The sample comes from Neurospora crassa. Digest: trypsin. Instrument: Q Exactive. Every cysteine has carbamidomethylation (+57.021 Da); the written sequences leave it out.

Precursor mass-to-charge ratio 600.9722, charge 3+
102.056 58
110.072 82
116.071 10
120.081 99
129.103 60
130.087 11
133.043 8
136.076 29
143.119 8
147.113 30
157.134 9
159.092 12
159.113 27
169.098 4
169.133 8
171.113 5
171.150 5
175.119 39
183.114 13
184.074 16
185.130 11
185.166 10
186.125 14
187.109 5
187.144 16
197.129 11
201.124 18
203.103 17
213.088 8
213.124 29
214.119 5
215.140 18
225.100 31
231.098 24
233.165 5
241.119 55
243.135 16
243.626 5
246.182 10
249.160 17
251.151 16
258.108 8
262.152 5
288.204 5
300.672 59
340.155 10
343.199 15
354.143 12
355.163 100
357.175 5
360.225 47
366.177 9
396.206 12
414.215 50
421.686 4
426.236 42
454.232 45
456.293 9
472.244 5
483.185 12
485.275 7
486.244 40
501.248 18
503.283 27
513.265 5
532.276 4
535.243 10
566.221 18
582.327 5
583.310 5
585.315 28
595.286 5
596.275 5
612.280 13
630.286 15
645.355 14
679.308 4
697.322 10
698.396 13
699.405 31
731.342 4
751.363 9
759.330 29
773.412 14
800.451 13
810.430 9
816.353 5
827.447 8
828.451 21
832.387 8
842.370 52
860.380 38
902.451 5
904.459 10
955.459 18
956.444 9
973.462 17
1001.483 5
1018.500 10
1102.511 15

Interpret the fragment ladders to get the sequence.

At charge 3+, a precursor m/z of 600.9722 gives a neutral mass of 1799.895 Da.

Start at 19.018 (water plus a proton) and follow the y series from the C-terminus:
y1 147.113: +128.095 = K
y2 246.182: +99.069 = V
y3 360.225: +114.043 = N
y4 503.283: +143.058 = E(+14.02)
y6 699.405: +196.122 = perhaps P + V (order unknown)
y7 828.451: +129.046 = E
What is left from the last y ion to MH+: 972.45 = a gap, left open

Take a proton (1.007) as the start and read the b series from the N-terminus:
b ion 414.215: +413.208 = a gap, left open
b ion 501.248: +87.033 = S
b ion 630.286: +129.038 = E
b ion 759.330: +129.044 = E
b ion 860.380: +101.050 = T
b ion 973.462: +113.082 = L/I
b ion 1102.511: +129.049 = E

Result: [gap 413.208]SEETLE[gap 196.122]E(+14.02)NVK, incomplete where a mass is shown. L stands for leucine or isoleucine, which have the same mass.

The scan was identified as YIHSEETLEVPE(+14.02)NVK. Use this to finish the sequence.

The gap of 413.208 is YIH, calculated 413.206.
The gap of 196.122 is VP, calculated 196.121.
The whole peptide comes to 1799.894 Da, against 1799.895 measured.

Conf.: fairly high, 90%
What each peak is: 147.113 is y1, 246.182 is y2, 360.225 is y3, 503.283 is y4, 300.672 is y5++, 699.405 is y6, 828.451 is y7, 414.215 is b3, 501.248 is b4, 630.286 is b5, 759.330 is b6, 860.380 is b7, 973.462 is b8, 1102.511 is b9, 129.103 is y1-H2O, 130.087 is y1-NH3, 343.199 is y3-NH3, 485.275 is y4-H2O, 582.327 is y5-H2O, 583.310 is y5-NH3, 810.430 is y7-H2O, 396.206 is b3-H2O, 612.280 is b5-H2O, 842.370 is b7-H2O, 421.686 is b7-H2O++, 955.459 is b8-H2O, 249.160 is a2, 731.342 is a6, 832.387 is a7, 354.143 is internal-HSE, 355.163 is internal-PE(+14.02)N, 357.175 is internal-E(+14.02)NV, 454.232 is internal-VPE(+14.02)N, 483.185 is internal-HSEE, 102.056 is imm E, 110.072 is imm H, 136.076 is imm Y